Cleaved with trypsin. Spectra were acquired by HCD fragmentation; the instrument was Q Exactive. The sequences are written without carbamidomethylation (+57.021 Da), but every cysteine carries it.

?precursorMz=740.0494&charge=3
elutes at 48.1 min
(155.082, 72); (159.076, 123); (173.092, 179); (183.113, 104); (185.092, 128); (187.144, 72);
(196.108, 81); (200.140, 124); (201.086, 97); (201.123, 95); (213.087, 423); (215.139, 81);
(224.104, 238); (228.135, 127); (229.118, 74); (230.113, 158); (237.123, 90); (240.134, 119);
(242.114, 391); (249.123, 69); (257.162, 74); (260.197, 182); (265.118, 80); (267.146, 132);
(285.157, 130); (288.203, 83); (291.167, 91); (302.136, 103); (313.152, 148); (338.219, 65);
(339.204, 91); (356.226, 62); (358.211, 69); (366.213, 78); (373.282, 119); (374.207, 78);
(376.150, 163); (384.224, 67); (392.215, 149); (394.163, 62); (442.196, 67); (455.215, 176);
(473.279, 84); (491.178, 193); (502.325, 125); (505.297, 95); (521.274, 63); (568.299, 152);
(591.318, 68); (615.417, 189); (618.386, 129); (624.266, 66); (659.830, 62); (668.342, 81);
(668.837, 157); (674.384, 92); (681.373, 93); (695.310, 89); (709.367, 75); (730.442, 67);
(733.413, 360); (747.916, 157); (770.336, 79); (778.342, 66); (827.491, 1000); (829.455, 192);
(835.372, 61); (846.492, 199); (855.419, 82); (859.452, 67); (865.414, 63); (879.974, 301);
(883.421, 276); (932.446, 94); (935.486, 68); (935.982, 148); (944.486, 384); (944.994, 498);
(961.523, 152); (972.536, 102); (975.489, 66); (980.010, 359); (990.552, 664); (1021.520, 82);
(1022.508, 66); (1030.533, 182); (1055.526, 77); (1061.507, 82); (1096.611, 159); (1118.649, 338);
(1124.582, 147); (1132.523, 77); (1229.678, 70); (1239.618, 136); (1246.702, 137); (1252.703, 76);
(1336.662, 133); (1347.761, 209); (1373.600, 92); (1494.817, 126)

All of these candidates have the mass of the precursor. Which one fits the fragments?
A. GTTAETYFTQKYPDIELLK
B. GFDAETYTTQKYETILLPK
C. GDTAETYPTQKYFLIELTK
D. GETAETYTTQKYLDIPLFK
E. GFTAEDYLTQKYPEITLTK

The answer is GTTAETYFTQKYPDIELLK, option A.

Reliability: 99%
Identified fragments: 260.20 y(2), 373.28 y(3), 187.14 y(3)(2+), 502.33 y(4), 615.42 y(5), 730.44 y(6), 827.49 y(7), 990.55 y(8), 1118.65 y(9), 1246.70 y(10), 1347.76 y(11), 674.38 y(11)(2+), 1494.82 y(12), 747.92 y(12)(2+), 829.46 y(13)(2+), 879.97 y(14)(2+), 944.49 y(15)(2+), 980.01 y(16)(2+), 1030.53 y(17)(2+), 159.08 b(2), 972.54 y(8)-H2O, 1229.68 y(10)-NH3, 935.49 y(15)-H2O(2+), 935.98 y(15)-NH3(2+), 1021.52 y(17)-H2O(2+), 242.11 b(3)-H2O, 313.15 b(4)-H2O, 442.20 b(5)-H2O, 155.08 internal TA-H2O, 173.09 internal TA, 185.09 internal PD-CO, 201.09 internal AE, 201.12 internal DI-CO, 213.09 internal PD, 229.12 internal DI, 230.11 internal TQ, 237.12 internal TY-CO, 249.12 internal FT, 257.16 internal QK, 265.12 internal TY, 302.14 internal TAE, 358.21 internal TQK, 376.15 internal YPD, 394.16 internal ETY, 455.22 internal PDIE, 521.27 internal TQKY, 568.30 internal PDIEL, 944.99 y(15)(2+) M+1